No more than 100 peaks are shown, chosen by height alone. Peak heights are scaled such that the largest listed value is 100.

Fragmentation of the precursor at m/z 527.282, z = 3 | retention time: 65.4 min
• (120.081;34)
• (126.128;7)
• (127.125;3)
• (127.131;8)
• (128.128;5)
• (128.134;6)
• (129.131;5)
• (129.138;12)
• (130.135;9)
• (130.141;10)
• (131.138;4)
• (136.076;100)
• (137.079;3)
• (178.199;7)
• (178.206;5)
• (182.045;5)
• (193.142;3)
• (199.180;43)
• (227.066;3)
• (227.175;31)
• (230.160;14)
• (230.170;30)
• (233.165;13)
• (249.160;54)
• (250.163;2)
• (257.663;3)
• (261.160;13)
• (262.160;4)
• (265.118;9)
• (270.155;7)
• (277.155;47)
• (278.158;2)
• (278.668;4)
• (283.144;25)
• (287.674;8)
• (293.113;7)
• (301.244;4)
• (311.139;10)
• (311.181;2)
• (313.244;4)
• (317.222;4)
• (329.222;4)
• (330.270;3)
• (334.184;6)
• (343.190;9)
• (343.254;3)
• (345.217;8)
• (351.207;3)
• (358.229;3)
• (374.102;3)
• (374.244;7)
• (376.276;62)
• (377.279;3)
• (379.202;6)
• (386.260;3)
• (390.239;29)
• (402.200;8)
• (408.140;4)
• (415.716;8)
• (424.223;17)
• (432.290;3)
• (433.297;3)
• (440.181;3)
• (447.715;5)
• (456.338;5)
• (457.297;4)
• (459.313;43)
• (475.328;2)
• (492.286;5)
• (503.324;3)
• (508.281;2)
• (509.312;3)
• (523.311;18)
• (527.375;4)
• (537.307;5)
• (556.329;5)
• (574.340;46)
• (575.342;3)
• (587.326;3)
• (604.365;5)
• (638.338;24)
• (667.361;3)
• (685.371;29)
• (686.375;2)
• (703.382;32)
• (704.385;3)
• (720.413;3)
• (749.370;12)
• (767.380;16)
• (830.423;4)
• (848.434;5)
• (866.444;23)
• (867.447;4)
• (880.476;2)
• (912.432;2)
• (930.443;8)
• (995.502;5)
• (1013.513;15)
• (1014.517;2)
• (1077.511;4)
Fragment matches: 376.276 [y1 +K(+229.16)], 523.311 [y2 +M(+15.99)], 262.160 [y2^2], 638.338 [y3 +D], 767.380 [y4 +E], 930.443 [y5 +Y], 1077.511 [y6 +F], 227.175 [b2 +IL], 390.239 [b3 +Y], 503.324 [b4 +L], 459.313 [y2-64], 230.160 [y2-64^2], 574.340 [y3-64], 703.382 [y4-64], 749.370 [y4-18], 866.444 [y5-64], 912.432 [y5-18], 1013.513 [y6-64], 199.180 [a2], 475.328 [a4], 408.140 [internal YED], 424.223 [internal YLF], 440.181 [internal FYE], 537.307 [internal LYLF], 120.081 [imm F], 136.076 [imm Y], 230.170 [whole tag], 126.128 [reporter ion], 127.125 [reporter ion], 127.131 [reporter ion], 128.128 [reporter ion], 128.134 [reporter ion], 129.131 [reporter ion], 129.138 [reporter ion], 130.135 [reporter ion], 130.141 [reporter ion], 131.138 [reporter ion], 137.079 [imm Y isotope], 377.279 [y1 isotope], 575.342 [y3-64 isotope], 704.385 [y4-64 isotope], 867.447 [y5-64 isotope], 1014.517 [y6-64 isotope]
Peptide: ILYLFYEDM(+15.99)K(+229.16)
P(correct): 0.99
Mods: oxidation on M9 and a TMT 6/10/11-plex tag on K10 | Formula: C73[13C]4H115N12[15N]O20S | Calculated monoisotopic mass: 1578.8207 Da | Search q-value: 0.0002 | Measured neutral mass: 1578.824 Da

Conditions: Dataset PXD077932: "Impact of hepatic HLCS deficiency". The sample was obtained from Mus musculus. The proteins were cleaved with trypsin. Precursors were fragmented using HCD; instrument: Orbitrap Fusion Lumos.